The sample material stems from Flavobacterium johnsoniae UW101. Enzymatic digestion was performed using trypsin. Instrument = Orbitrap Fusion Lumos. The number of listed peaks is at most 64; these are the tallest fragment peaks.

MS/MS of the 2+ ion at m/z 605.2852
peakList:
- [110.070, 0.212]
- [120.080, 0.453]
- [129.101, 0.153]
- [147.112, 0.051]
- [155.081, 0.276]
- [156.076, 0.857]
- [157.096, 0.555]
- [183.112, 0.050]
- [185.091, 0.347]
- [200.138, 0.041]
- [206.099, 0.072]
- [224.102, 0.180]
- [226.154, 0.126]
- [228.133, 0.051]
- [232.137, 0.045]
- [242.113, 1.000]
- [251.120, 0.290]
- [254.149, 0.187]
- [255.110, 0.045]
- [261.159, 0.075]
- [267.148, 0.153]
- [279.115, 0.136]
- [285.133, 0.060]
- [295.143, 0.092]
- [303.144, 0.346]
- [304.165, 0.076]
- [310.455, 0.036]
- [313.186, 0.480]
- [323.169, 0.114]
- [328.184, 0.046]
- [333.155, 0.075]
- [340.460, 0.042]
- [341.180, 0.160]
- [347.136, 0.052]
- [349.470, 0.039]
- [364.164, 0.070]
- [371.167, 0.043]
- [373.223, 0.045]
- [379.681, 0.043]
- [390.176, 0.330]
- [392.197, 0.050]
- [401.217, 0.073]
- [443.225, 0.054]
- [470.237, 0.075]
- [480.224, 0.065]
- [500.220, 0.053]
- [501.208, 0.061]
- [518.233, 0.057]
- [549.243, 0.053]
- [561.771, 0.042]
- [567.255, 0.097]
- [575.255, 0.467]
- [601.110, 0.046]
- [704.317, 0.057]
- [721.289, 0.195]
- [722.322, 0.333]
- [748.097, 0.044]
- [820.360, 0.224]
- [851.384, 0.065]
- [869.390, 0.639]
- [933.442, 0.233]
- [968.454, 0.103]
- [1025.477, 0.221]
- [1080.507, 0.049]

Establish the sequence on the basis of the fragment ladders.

For the precursor at m/z 605.2852 in charge state 2+, the neutral mass is 1208.556 Da.

The y ladder begins at 19.018 (water plus a proton) and is read from the C-terminus:
y1 156.076: +137.058 = H
y2 303.144: +147.068 = F
y3 390.176: +87.032 = S
y4 518.233: +128.057 = Q
y5 575.255: +57.022 = G
y6 722.322: +147.067 = F
y7 869.390: +147.068 = F
y8 968.454: +99.064 = V
y9 1025.477: +57.023 = G
Beyond the last y ion, up to the whole peptide (MH+): 184.09 = a gap consistent with P + S

b-ion ladder, read starting at the N-terminus, from a single proton (1.007):
b2 185.091: +184.084 = a gap consistent with P + S
b3 242.113: +57.022 = G
b4 341.180: +99.067 = V

These steps get as far as {184.084}GVFFGQSFH, leaving the gaps open.

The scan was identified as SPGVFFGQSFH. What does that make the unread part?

184.084 = SP (calculated 184.085)
The peptide's calculated mass is 1208.561 Da.

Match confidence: 99%
Peak annotations:
  156.08 y1
  303.14 y2
  390.18 y3
  518.23 y4
  575.26 y5
  722.32 y6
  869.39 y7
  968.45 y8
  1025.48 y9
  561.77 y10(2+)
  185.09 b2
  242.11 b3
  341.18 b4
  285.13 y2-H2O
  500.22 y4-H2O
  501.21 y4-NH3
  704.32 y6-H2O
  851.38 y7-H2O
  224.10 b3-H2O
  323.17 b4-H2O
  470.24 b5-H2O
  157.10 a2
  313.19 a4
  155.08 PG internal
  254.15 PGV internal
  267.15 FF-CO internal
  295.14 FF internal
  304.17 GVF internal
  333.16 FGQ internal
  401.22 PGVF internal
  480.22 FFGQ internal
  110.07 imm. H
  120.08 imm. F